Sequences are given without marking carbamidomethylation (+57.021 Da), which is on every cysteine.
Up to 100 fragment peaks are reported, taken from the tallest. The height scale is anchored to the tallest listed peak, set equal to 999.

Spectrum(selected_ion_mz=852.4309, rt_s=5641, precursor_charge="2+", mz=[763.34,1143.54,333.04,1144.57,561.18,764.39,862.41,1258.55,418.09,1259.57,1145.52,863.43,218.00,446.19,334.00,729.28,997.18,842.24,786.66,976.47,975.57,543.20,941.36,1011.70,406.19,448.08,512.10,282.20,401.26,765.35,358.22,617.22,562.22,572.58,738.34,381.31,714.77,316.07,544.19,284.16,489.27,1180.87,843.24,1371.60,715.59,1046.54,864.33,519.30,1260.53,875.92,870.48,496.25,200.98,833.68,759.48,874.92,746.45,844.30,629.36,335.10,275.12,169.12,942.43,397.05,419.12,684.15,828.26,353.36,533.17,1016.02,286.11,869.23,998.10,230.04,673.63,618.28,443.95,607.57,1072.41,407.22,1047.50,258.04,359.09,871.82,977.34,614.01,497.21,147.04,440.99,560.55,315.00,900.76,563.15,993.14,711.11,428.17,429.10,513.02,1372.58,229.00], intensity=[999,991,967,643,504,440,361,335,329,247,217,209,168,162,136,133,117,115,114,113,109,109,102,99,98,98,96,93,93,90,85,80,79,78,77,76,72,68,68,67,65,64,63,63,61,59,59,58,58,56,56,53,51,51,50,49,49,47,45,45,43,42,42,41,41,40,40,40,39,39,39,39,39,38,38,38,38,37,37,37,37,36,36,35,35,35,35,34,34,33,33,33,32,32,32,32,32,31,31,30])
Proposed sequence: CGDIDPAIVPFLMQK
Confidence: almost certain
Mass error: +2.9 ppm
Intensity explained: 66%
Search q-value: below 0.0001
Source protein: Acetate kinase (ackA, D6GU68)
Position in protein: 242-256
Species: Filifactor alocis
Observed mass: 1702.847 Da
Annotation:
* 147.04 = y1
* 218.00 = b2
* 258.04 = y2-NH3
* 275.12 = y2
* 315.00 = b3-H2O
* 333.04 = b3
* 406.19 = y3
* 407.22 = y3 13C
* 418.09 = a4
* 428.17 = b4-H2O
* 446.19 = b4
* 519.30 = y4
* 533.17 = a5
* 543.20 = b5-H2O
* 561.18 = b5
* 562.22 = b5 13C
* 729.28 = b7
* 763.34 = y6
* 764.39 = y6 13C
* 842.24 = b8
* 843.24 = b8 13C
* 862.41 = y7
* 863.43 = y7 13C
* 941.36 = b9
* 942.43 = b9 13C
* 975.57 = y8
* 1046.54 = y9
* 1047.50 = y9 13C
* 1143.54 = y10
* 1144.57 = y10 13C
* 1258.55 = y11
* 1259.57 = y11 13C

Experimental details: The sample was prepared from Filifactor alocis. The study compares the whole proteomes of a Filifactor alocis reference strain and nine clinical oral isolates by label-free quantification, in triplicate cultures per strain. Strains carrying the RTX toxin gene ftxA are compared with strains lacking it. Experimental condition: material: cells; medium: fastidious anaerobe agar; time: 3 days; extract: tryptic digest (PreOmics iST). The proteins underwent trypsin digestion. The spectra come from Orbitrap Fusion, and fragmentation was by HCD. Expect fragment mass errors of up to 0.5 m/z.